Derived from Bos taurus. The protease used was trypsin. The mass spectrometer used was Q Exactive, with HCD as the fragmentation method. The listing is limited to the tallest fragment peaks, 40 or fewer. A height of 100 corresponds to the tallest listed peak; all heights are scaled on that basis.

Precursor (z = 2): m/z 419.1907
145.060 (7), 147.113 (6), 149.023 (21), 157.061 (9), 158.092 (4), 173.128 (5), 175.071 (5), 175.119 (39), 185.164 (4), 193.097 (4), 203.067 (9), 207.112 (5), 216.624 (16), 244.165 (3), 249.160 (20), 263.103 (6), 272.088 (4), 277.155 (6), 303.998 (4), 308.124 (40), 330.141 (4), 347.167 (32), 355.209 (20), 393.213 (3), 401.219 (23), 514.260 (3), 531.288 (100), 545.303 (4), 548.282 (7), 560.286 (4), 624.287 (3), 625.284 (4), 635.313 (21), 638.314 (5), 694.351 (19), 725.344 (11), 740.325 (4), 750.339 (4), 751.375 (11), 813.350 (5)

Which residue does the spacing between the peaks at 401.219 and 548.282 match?
The interval measures 147.063 and matches phenylalanine (F), residue mass 147.068.

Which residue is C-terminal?
Residue: arginine (R).

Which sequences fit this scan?
1. SDSFPER | near certain

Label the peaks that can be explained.
158.092 = y1-NH3; 175.071 = a2; 175.119 = y1; 203.067 = b2; 272.088 = b3-H2O; 401.219 = y3; 548.282 = y4; 635.313 = y5; 750.339 = y6